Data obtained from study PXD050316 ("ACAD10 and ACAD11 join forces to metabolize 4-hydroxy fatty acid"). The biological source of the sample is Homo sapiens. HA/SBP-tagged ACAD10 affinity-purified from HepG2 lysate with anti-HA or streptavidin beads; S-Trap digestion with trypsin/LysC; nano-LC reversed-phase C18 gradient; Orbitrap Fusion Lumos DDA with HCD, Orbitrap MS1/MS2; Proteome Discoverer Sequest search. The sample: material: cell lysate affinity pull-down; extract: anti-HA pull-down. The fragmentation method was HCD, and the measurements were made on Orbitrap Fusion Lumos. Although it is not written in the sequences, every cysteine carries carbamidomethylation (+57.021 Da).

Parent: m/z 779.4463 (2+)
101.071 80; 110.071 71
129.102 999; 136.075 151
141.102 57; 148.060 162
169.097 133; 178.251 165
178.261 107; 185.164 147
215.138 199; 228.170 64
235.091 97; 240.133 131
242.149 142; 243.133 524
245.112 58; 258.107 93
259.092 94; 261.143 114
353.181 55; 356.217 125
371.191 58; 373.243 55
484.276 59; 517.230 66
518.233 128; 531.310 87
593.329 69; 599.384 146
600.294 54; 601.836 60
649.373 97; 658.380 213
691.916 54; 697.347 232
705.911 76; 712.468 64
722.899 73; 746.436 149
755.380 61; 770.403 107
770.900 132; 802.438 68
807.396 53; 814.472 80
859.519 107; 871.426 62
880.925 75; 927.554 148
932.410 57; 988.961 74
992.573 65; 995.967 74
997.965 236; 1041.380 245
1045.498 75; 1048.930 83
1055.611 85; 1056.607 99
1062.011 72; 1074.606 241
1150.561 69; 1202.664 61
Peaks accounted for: 243.133 is b2 | 1074.606 is y10 | 658.380 is y12(2+) | 215.138 is a2 | 148.060 is y1 | 746.436 is y7 | 356.217 is b3 | 261.143 is y2 | 859.519 is y8 | 1056.607 is y10-18 | 649.373 is b12(2+) | 531.310 is y5 | 101.071 is immonium Q | 705.911 is b13(2+) | 722.899 is y13(2+) | 593.329 is y11-17(2+) | 1202.664 is y11 | 601.836 is y11(2+) | 484.276 is b4 | 371.191 is internal ELQ | 353.181 is internal ELQ-18
Top hit: IELQSQLSKKAALE - 0.99
Mods: none
Calculated mass: 1556.8774 Da
Precursor error: +0.4 ppm
Intensity explained: 34%
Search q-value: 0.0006
From protein: Keratin, type I cytoskeletal 9 (KRT9, P35527)
Protein positions: 382-395
Protein's organism: Homo sapiens
Neutral mass: 1556.878 Da
Order not shown by the fragments: S5-Q6, S8-K9, K10-A12